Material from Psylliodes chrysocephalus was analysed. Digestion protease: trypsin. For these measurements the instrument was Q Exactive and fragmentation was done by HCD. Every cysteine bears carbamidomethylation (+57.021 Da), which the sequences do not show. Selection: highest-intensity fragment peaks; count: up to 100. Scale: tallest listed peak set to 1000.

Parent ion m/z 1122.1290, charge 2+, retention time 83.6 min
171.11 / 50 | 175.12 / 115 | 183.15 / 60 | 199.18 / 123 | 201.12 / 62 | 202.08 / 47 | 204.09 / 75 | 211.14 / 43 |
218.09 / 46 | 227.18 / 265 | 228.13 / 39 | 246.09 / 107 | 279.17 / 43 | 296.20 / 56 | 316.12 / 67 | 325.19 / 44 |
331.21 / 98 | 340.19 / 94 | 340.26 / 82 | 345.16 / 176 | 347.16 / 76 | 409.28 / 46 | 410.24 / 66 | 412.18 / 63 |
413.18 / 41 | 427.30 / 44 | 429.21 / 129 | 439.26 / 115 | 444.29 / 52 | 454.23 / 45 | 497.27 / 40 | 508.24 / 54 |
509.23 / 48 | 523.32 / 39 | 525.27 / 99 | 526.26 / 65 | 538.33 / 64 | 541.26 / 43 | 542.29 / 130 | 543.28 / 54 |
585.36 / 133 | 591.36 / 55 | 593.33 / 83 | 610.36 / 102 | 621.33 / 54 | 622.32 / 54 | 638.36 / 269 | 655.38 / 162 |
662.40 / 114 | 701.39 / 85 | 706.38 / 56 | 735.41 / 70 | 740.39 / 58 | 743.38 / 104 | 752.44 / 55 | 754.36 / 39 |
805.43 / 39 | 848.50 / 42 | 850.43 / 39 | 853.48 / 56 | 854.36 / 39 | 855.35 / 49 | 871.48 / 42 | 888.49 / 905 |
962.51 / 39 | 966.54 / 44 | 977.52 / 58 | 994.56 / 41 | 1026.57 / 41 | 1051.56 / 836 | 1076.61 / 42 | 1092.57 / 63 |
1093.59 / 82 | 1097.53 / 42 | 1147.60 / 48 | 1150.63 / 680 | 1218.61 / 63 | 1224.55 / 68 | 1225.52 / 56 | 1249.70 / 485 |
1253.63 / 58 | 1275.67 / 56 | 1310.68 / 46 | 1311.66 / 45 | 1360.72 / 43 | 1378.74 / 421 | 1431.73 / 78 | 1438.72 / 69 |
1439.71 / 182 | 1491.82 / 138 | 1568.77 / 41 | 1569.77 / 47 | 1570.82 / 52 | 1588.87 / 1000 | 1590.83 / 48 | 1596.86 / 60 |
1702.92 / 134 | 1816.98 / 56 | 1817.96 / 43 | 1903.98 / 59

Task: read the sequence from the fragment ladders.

The precursor sits at m/z 1122.1290 with charge 2+, so the neutral mass is 2242.243 Da.

y-ion series, C-terminus onward, starting at 19.018 (water plus a proton):
y1 175.12: +156.10 = R
y 331.21: +156.09 = perhaps R, or G + V (order unknown)
y 444.29: +113.08 = L/I
y 591.36: +147.07 = F
y 662.40: +71.04 = A
y 888.49: +226.09 = perhaps E + P (order unknown)
y 1051.56: +163.07 = Y
y 1150.63: +99.07 = V
y 1249.70: +99.07 = V
y 1378.74: +129.04 = E
y 1491.82: +113.08 = L/I
y 1588.87: +97.05 = P
y 1702.92: +114.05 = N
y 1816.98: +114.06 = N
From the last y ion to the whole peptide (MH+): 426.27 = a stretch of undetermined residues

b series read N-terminus first; origin at a proton (1.007):
b2 227.18: +226.17 = a mass that would fit L/I + L/I
b3 340.26: +113.08 = L/I
b4 427.30: +87.04 = S
b6 655.38: +228.08 = perhaps M + P, or N + N (order unknown)
b7 752.44: +97.06 = P
b9 994.56: +242.12 = perhaps E + L/I, or K + N, or N + Q (order unknown)

Together the steps give [226.17]LSNNPLEVVY[226.09]AFL[156.09]R, with each open stretch written as its mass. L stands for leucine or isoleucine, which have the same mass.

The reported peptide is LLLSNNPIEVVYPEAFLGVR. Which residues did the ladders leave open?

- LL: calculated 226.168, observed 226.17
- PE: calculated 226.095, observed 226.09
- GV: calculated 156.090, observed 156.09
The whole peptide comes to 2242.236 Da, against 2242.243 measured.

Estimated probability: 0.99
Peak identities: y1 (175.12), y3 (331.21), y4 (444.29), y5 (591.36), y6 (662.40), y8 (888.49), y9 (1051.56), y10 (1150.63), y11 (1249.70), y12 (1378.74), y13 (1491.82), y14 (1588.87), y15 (1702.92), y16 (1816.98), y17 (1903.98), b2 (227.18), b3 (340.26), b4 (427.30), b6 (655.38), b7 (752.44), b9 (994.56), y8-NH3 (871.48), y12-H2O (1360.72), b4-H2O (409.28), b5-H2O (523.32), b6-NH3 (638.36), b7-NH3 (735.41), b8-NH3 (848.50), b9-NH3 (977.52), b10-NH3 (1076.61), a2 (199.18), int. LG (171.11), int. PI-CO (183.15), int. LS (201.12), int. SN (202.08), int. PI (211.14), int. SNN (316.12), int. NPI (325.19), int. PIE (340.19), int. SNNP (413.18), int. LSNN (429.21), int. PIEV (439.26), int. NPIE (454.23), int. PIEVV (538.33), int. PIEVVY (701.39)